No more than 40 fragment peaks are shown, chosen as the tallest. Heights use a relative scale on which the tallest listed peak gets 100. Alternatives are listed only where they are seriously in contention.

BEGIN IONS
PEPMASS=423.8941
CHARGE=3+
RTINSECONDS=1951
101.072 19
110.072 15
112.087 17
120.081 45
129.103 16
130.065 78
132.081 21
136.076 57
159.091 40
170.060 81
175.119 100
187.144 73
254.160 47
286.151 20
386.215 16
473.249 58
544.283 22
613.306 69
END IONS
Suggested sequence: RPFPDLASPNR
Estimated probability: 99%
Other possibilities: none in contention
Chemical formula: C56H88N18O16
Calculated monoisotopic mass: 1268.6626 Da
Intensity explained: 47%
Backbone bonds with an ion: 6 of 10
Precursor neutral mass: 1268.660 Da
Marked peaks: 112.087 Imm-R-NH3, 120.081 Imm-F, 175.119 y1, 254.160 b2, 386.215 y3, 473.249 y4, 544.283 y5, 613.306 b5

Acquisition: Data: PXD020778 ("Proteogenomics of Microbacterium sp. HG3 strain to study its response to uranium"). Sample source (organism): Microbacterium sp. The sample: strain: HG3. Digest: trypsin. The mass spectrometer used for acquisition was Q Exactive HF.